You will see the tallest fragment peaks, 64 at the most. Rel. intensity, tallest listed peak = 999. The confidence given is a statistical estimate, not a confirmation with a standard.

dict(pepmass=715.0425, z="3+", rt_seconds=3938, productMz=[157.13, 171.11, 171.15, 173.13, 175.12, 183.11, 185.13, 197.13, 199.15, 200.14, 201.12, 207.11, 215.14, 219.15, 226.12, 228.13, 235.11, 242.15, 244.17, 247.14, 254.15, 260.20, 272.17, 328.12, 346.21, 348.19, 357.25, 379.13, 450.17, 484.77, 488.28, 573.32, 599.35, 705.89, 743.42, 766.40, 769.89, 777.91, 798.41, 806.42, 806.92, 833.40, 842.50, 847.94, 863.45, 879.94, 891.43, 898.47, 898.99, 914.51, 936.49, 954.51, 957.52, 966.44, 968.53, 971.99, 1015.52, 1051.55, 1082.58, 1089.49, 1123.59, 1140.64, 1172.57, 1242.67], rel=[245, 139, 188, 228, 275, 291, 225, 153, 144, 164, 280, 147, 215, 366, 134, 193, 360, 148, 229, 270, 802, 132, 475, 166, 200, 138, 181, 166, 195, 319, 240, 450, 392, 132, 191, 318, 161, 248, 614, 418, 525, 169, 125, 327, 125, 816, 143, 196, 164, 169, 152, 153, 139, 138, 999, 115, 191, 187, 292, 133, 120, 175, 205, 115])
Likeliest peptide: LSAIYGGTYM[+15.9949]LDKPIEDIK
Confidence in the match: secure
PTMs: oxidation on M10
Error: +6.4 ppm
Share of listed intensity explained: 34%
Bond coverage: 9 of 18
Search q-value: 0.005
Marked peaks: 173.13 a2; 183.11 b2-H2O; 201.12 b2; 244.17 a3; 254.15 b3-H2O; 260.20 y2; 348.19 internal AIY; 599.35 y5-H2O; 766.40 y14-CH4SO^2+; 769.89 y13^2+; 798.41 y14^2+; 842.50 y7; 847.94 y15-CH4SO^2+; 879.94 y15^2+; 936.49 y16^2+; 957.52 y8; 971.99 y17^2+; 1015.52 y18^2+

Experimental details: Sample conditions: organism: Diploria labyrinthiformis; material: coral nubbin (tissue with skeleton). Proteins were cut into peptides with trypsin. Spectrometer: Orbitrap Fusion Lumos.